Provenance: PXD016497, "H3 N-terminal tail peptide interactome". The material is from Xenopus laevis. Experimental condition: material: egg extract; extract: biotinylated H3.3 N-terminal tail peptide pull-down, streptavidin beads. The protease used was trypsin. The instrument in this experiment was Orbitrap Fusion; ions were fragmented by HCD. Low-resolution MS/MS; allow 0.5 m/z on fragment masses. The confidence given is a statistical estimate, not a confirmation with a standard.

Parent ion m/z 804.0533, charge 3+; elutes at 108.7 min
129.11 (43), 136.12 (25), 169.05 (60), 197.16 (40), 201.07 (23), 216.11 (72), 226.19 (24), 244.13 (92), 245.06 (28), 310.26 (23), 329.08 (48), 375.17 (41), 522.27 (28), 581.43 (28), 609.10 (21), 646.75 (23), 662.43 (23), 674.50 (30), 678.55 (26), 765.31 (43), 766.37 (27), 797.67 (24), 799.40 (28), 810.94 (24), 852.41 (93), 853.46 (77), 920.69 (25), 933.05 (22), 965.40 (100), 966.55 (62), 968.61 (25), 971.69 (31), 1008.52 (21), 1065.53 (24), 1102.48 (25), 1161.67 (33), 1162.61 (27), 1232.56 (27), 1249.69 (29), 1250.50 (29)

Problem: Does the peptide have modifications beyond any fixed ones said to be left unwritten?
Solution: No modifications to list.

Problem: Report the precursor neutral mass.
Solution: Subtract 1.00728 from the m/z and multiply the result by 3: 2409.138 Da.

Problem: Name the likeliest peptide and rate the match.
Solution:
* SQLFDALDDDEPVLSSGVFMPK (confidence 0.99)

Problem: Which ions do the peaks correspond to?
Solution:
y2 244.13
y3 375.17
y4 522.27
y6 678.55
y7 765.31
y8 852.41
y9 965.40
y11 1161.67
y11^2+ 581.43
b2 216.11
b3 329.08
b6 662.43
b11 1249.69
y1-H2O 129.11
y2-H2O 226.19
b10-H2O 1102.48
y7 M+1 766.37
y9 M+1 966.55
y11 M+1 1162.61

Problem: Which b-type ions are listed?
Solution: b2, b3, b6 and b11.

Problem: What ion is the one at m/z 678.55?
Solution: The m/z 678.55 peak is y6, meaning the last 6 residues (GVFMPK), charge 1+.